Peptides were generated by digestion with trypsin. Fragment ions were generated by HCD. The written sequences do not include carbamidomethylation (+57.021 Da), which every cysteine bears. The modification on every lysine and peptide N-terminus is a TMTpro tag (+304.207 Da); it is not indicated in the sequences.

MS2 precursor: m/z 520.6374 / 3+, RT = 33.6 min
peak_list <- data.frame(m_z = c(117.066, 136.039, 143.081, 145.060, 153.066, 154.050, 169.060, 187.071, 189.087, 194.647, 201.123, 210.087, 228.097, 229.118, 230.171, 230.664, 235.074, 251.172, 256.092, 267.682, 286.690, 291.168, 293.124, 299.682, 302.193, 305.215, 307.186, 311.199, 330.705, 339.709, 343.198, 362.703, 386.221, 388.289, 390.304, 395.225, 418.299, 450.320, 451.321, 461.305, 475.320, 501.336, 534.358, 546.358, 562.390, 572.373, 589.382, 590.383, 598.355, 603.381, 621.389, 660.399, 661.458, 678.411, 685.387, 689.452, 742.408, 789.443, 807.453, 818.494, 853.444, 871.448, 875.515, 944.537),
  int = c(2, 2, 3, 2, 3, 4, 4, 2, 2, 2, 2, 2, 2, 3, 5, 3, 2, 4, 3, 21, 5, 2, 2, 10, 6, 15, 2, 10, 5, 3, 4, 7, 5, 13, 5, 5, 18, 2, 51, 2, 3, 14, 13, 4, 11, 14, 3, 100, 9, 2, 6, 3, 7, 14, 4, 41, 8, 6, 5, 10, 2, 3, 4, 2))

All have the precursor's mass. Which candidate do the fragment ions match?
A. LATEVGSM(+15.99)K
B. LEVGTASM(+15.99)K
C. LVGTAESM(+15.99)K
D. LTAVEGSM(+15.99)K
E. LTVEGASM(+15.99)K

Answer D: LTAVEGSM(+15.99)K. Matches (b and y ions) = 10 for A, 7 for B, 7 for C, 12 for D and 7 for E.

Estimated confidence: firm, 99%
Peaks accounted for: 590.383 -> b3; 451.321 -> y1; 689.452 -> b4; 267.682 -> y2-CH4SO^2; 418.299 -> b1; 305.215 -> intact tag; 572.373 -> b3-H2O; 678.411 -> y4-CH4SO; 501.336 -> b2-H2O; 534.358 -> y2-CH4SO; 562.390 -> a3; 818.494 -> b5; 311.199 -> y3-CH4SO^2; 299.682 -> y2^2; 598.355 -> y2; 742.408 -> y4; 661.458 -> a4; 362.703 -> y4-H2O^2; 621.389 -> y3-CH4SO; 390.304 -> a1; 807.453 -> y5-CH4SO; 169.060 -> EG-H2O internal; 875.515 -> b6; 343.198 -> y3^2; 685.387 -> y3; 229.118 -> VE internal; 871.448 -> y5; 944.537 -> b7-H2O; 291.168 -> y2-NH3^2; 235.074 -> SM(+15.99) internal; 201.123 -> VE-CO internal; 145.060 -> GS internal; 853.444 -> y5-H2O; 187.071 -> EG internal; 117.066 -> GS-CO internal